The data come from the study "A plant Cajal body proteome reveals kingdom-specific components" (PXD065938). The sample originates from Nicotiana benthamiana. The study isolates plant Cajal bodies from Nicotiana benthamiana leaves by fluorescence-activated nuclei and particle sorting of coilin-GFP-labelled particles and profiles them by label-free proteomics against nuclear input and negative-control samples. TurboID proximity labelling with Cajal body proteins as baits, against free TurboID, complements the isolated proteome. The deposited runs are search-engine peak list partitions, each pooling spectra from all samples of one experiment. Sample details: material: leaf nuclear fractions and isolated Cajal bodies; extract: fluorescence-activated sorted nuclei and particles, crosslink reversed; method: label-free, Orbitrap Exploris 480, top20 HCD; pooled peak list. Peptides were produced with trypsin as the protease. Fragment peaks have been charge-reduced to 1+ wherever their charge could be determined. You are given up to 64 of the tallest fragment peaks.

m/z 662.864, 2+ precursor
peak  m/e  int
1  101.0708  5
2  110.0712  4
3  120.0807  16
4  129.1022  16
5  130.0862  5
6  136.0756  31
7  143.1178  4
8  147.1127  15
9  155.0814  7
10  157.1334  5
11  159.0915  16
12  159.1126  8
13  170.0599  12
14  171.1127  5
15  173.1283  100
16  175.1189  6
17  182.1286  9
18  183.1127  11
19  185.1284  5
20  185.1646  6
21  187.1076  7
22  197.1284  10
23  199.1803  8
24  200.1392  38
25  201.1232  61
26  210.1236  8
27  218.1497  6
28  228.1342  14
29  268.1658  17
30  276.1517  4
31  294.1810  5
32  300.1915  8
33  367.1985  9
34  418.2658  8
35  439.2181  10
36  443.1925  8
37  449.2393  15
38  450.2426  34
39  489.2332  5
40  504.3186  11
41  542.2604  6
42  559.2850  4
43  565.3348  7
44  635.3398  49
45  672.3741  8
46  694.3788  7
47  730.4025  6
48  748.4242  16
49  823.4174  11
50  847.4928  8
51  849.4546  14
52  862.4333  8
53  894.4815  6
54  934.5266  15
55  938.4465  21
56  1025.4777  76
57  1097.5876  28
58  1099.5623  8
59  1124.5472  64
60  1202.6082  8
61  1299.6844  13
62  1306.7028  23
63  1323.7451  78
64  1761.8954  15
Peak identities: 147.1127 y1 +K, 276.1517 y2 +E, 439.2181 y3 +Y, 635.3398 y5 +PV, 748.4242 y6 +I, 847.4928 y7 +V, 934.5266 y8 +S, 1097.5876 y9 +Y, 228.1342 b2 +QV, 129.1022 y1-H2O, 130.0862 y1-NH3, 210.1236 b2-H2O, 559.2850 b5-H2O, 672.3741 b6-H2O, 101.0708 a1, 200.1392 a2, 300.1915 internal SVI, 449.2393 internal VYSV, 489.2332 internal PVYE, 136.0756 imm(Y)
Likeliest peptide: QVYSVIPVYEK
Estimated probability: 99%
Calculated monoisotopic mass: 1323.7075 Da
Share of listed intensity explained: 28%
Precursor neutral mass: 1323.713 Da